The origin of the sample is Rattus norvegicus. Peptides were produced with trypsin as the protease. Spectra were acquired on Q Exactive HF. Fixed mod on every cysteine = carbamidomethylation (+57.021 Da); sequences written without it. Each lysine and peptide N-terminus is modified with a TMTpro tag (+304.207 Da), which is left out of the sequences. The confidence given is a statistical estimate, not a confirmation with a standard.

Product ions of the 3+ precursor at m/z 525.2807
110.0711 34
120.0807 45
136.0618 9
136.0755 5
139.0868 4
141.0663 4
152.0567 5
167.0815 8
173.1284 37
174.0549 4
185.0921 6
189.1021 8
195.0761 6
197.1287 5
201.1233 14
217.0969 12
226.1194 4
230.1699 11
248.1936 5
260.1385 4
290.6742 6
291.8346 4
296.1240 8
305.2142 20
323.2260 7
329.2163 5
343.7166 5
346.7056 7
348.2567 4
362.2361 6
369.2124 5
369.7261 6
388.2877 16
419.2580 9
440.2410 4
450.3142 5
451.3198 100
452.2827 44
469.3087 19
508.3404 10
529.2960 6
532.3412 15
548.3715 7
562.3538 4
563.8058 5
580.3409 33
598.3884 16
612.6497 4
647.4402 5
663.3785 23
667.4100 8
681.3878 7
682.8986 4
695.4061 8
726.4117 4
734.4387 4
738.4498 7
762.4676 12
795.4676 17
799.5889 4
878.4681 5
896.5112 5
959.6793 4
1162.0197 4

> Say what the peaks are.
imm F (120.0807), whole tag (305.2142), y4-98^2 (369.7261), y1 (451.3198), b1 (452.2827), b2 (580.3409), y2 (598.3884), b3-18 (663.3785), y3-98 (667.4100), b3 (681.3878), y4-98 (738.4498), y5-98 (795.4676), b6-98 (878.4681), y6-98 (896.5112)

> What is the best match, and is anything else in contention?
FQTGAS[Phospho]FK
ID confidence: 0.99

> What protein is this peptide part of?
Isoform XA of Plasma membrane calcium-transporting ATPase 4 (Atp2b4, Q64542-2), residues 1110 to 1117.

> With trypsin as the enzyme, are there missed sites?
The peptide contains none.

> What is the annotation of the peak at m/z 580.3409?
m/z 580.3409: b2, the first 2 residues (FQ), charge 1+.